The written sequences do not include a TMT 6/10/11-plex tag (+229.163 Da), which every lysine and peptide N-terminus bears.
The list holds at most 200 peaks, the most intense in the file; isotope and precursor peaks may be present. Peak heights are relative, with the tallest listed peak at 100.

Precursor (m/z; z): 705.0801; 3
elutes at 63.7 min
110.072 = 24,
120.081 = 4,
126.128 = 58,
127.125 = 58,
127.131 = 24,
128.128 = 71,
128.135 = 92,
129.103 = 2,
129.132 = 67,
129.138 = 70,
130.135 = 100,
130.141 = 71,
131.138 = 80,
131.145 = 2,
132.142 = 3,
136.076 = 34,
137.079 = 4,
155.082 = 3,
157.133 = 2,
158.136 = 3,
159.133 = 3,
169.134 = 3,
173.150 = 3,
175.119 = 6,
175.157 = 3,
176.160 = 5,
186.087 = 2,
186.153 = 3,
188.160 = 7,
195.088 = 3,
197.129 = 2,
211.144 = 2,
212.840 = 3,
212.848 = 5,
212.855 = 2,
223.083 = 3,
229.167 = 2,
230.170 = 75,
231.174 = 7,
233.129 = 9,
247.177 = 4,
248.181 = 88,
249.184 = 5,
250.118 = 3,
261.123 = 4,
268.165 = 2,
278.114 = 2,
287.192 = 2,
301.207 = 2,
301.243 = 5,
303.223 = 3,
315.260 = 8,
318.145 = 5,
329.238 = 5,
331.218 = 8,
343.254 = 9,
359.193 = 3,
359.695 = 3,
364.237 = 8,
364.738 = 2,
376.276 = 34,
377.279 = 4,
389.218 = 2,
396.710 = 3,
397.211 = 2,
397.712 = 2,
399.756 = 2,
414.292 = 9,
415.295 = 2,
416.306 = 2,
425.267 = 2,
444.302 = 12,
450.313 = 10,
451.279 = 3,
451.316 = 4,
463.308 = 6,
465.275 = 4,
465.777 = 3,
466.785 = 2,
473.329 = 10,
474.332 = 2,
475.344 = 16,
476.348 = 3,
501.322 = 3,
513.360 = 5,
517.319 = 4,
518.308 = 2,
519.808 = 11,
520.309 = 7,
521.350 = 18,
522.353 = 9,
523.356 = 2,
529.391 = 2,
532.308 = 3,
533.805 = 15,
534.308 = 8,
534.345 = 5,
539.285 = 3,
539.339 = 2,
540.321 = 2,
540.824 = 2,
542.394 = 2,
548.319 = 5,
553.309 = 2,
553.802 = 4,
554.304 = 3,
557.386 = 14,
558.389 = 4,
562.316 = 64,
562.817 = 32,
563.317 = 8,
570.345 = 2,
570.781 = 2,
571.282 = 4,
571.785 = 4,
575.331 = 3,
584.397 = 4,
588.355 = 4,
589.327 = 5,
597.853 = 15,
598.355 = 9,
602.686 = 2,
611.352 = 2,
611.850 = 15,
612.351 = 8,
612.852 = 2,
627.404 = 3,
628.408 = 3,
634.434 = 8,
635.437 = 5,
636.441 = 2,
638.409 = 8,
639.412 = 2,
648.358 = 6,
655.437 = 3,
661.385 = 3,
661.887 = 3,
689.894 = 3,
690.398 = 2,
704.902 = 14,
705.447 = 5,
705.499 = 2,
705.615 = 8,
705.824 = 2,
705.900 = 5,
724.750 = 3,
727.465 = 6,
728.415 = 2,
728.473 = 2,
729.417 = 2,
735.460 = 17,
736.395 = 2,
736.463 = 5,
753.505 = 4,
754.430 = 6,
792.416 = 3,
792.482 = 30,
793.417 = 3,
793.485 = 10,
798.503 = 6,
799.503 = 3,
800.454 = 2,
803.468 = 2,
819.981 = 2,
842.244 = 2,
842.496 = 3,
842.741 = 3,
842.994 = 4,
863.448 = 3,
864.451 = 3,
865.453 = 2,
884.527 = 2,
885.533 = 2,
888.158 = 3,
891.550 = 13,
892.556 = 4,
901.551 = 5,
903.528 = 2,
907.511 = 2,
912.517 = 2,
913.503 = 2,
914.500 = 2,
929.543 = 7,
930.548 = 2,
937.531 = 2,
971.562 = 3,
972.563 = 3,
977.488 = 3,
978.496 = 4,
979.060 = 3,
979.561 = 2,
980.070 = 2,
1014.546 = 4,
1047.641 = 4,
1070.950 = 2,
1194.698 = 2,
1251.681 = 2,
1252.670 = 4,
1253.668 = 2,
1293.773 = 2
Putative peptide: IRIDAMHGVVGPYVK
Match confidence: 0.99
Also possible: none close
Mods: only the fixed ones | Chemical formula: C91[13C]8H163N23[15N]2O23S | Monoisotopic mass: 2112.2283 Da | Precursor mass error: -4.7 ppm | From protein: Phosphoglucomutase-1 (PGM1, F6X8Q2) | Position in protein: 220-234 | Observed mass: 2112.218 Da | Residues the ladder does not order: R2-D4
Assigned peaks:
110.072  imm(H)
126.128  tag reporter
127.125  tag reporter
127.131  tag reporter
128.128  tag reporter
128.135  tag reporter
129.132  tag reporter
129.138  tag reporter
130.135  tag reporter
130.141  tag reporter
131.138  tag reporter
131.145  tag reporter
132.142  tag reporter M+1
136.076  imm(Y)
137.079  imm(Y) M+1
230.170  cleaved tag
231.174  cleaved tag M+1
315.260  a1
318.145  int(GPY)
343.254  b1
364.237  b4++
364.738  b4++ M+1
376.276  y1
377.279  y1 M+1
399.756  b5++
465.275  b6++
465.777  b6++ M+1
475.344  y2
476.348  y2 M+1
533.805  b7++
534.308  b7++ M+1
553.309  b8-H2O++
553.802  b8-NH3++
554.304  b8-NH3++ M+1
562.316  b8++
562.817  b8++ M+1
563.317  b8++ M+2
611.850  b9++
612.351  b9++ M+1
612.852  b9++ M+2
638.409  y3
639.412  y3 M+1
661.385  b10++
661.887  b10++ M+1
689.894  b11++
690.398  b11++ M+1
727.465  b4
728.473  b4 M+1
729.417  b12-H2O++
735.460  y4
736.463  y4 M+1
792.482  y5
793.485  y5 M+1
798.503  b5
799.503  b5 M+1
891.550  y6
892.556  y6 M+1
901.551  a6
912.517  b6-NH3
929.543  b6
930.548  b6 M+1
1047.641  y8

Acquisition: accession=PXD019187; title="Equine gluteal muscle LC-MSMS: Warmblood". The sample was obtained from Equus caballus. The study asks which molecular changes drive myofibrillar myopathy (MFM) in Warmblood horses. Gluteus medius biopsies from 5 MFM and 4 control Warmblood horses were profiled by TMT10 quantitative proteomics alongside a separate mRNA-seq dataset. Sample conditions: strain: Warmblood; material: gluteus medius muscle; mixed groups: myofibrillar myopathy and control horses in one TMT10 set; extract: RIPA buffer protein extract, tryptic peptides. Enzymatic digestion was performed using trypsin. Instrument = Q Exactive HF.